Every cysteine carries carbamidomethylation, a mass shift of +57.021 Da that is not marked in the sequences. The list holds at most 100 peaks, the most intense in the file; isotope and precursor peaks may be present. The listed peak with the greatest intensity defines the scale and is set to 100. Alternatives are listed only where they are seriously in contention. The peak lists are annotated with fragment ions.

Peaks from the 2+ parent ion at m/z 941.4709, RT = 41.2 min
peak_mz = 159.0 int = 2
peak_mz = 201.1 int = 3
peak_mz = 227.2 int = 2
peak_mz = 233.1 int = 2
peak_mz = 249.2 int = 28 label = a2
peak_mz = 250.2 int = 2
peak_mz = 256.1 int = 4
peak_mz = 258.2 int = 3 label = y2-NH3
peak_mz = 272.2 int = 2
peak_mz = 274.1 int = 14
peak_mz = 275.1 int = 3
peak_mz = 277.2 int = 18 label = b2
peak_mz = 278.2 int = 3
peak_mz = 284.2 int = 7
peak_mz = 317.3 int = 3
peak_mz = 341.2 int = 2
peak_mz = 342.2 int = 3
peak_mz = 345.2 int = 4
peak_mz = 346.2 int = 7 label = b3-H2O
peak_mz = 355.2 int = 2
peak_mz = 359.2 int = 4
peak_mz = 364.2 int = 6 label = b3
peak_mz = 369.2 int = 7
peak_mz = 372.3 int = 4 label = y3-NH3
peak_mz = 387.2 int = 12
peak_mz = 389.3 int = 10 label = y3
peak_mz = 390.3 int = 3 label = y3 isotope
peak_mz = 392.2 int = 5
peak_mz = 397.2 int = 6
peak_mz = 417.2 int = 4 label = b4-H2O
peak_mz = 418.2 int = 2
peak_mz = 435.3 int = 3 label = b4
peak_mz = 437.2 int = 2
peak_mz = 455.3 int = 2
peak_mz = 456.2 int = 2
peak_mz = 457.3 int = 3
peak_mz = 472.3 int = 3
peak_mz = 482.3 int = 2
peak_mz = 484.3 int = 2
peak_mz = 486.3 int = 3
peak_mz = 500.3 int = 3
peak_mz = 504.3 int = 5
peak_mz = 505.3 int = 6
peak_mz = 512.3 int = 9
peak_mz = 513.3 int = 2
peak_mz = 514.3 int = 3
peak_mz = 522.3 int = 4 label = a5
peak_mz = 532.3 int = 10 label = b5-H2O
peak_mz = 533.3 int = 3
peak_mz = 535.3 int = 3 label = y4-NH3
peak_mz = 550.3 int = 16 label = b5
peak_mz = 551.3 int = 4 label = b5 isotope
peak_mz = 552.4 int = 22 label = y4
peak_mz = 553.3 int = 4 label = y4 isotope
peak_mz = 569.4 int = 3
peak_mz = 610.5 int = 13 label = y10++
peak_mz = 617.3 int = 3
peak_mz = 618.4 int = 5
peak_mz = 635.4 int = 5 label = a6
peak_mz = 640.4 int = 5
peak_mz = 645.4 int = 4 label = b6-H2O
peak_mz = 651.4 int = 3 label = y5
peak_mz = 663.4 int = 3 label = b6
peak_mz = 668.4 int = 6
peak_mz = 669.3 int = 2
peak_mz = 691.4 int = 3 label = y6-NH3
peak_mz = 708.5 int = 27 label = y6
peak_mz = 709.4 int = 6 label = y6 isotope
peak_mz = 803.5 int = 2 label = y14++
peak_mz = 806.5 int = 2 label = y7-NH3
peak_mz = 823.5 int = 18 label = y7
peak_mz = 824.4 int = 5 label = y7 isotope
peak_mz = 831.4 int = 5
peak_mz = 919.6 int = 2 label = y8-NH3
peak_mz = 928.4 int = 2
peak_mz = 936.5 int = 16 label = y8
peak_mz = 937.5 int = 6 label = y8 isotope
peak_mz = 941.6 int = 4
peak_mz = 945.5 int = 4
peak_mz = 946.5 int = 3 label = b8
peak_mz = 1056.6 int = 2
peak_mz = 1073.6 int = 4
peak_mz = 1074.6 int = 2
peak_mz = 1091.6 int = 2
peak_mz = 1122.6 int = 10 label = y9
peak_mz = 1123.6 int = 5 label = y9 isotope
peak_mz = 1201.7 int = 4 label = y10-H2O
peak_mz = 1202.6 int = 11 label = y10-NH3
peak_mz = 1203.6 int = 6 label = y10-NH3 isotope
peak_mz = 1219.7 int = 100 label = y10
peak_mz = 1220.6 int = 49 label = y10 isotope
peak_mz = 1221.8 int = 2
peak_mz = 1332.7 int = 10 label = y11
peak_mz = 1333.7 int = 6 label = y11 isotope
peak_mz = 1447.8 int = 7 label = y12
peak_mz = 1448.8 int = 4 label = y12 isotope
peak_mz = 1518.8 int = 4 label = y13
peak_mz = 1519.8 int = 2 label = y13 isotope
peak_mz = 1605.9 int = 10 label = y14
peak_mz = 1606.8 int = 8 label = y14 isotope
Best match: YLSADLPWLDGVYNQK, probability 99%
Modifications: none
Elemental formula: C88H128N20O26
Monoisotopic mass: 1880.9309 Da
Error: -1.9 ppm
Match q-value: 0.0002
Measured neutral mass: 1880.927 Da
Order taken from the database: Y1-L2, N14-K16

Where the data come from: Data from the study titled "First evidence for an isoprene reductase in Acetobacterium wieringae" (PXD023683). Sample details: organism: enrichment culture (Acetobacterium wieringae and Comamonas sp.); material: cells; medium: H2/bicarbonate minimal medium; treatment: isoprene; time: 10 days. Protease: trypsin. Fragment spectra were generated by HCD and measured on Orbitrap Fusion Lumos. Fragment m/z values are accurate only to about 0.5.